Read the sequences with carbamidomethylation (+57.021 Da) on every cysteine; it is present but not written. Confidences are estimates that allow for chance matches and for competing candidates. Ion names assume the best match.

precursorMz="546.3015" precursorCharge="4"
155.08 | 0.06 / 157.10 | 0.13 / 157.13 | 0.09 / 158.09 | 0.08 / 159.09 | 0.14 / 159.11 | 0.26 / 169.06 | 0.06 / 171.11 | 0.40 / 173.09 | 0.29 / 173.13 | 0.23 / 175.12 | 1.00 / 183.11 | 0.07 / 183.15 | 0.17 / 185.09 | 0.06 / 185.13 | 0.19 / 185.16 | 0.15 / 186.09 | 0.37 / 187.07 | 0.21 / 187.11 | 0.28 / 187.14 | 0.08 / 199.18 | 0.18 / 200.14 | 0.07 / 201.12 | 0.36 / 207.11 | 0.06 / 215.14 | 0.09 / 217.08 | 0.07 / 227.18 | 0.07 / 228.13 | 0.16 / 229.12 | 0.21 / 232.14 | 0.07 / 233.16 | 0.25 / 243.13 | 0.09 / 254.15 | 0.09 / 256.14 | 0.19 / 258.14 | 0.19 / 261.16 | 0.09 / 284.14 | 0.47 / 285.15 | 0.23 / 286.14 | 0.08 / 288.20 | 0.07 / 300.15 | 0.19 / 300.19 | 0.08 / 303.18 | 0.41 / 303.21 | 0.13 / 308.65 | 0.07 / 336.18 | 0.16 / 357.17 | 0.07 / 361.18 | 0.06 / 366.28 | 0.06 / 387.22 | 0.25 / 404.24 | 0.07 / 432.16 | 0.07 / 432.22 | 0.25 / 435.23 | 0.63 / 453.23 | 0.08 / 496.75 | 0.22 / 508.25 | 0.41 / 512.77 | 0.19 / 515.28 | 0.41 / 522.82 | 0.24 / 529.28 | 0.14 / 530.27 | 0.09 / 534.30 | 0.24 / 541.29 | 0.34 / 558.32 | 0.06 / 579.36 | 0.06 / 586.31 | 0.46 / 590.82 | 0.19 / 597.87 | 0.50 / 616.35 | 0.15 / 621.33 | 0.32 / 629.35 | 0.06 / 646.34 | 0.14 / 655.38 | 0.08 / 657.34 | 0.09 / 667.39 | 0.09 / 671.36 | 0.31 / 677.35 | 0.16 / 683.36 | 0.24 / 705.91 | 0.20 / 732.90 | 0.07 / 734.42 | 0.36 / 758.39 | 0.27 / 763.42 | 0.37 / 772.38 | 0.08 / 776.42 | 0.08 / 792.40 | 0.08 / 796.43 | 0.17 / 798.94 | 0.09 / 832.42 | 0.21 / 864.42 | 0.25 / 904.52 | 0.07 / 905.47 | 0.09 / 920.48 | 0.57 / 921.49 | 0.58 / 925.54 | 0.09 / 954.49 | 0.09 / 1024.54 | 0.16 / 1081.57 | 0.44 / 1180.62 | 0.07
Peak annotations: 175.12 -> y1 +R; 303.18 -> y2 +Q; 432.22 -> y3 +E; 616.35 -> y5 +AL; 925.54 -> y8 +PLV; 597.87 -> y10^2 +IR; 655.38 -> y11^2 +D; 705.91 -> y12^2 +T; 763.42 -> y13^2 +D; 798.94 -> y14^2 +A; 387.22 -> b3 +RVM; 515.28 -> b4 +Q; 258.14 -> b4^2; 586.31 -> b5 +A; 657.34 -> b6 +A; 772.38 -> b7 +D; 158.09 -> y1-NH3
Best match: RVMQAADTDIRPLVALEQR
Reliability: very high
Explained intensity: 24%; Bonds covered: 12 of 18; Source protein: S-adenosyl-L-methionine: L-methionine S-methyltransferase (MXAN_1123, Q1DD90); Location: 270-288; Protein's organism: Myxococcus xanthus

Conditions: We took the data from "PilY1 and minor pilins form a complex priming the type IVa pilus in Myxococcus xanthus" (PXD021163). Biological source: Myxococcus xanthus DK 1622. Recorded for this sample: strain: DK1622 derivative. Proteins were subjected to digestion with trypsin. MS used: Q Exactive.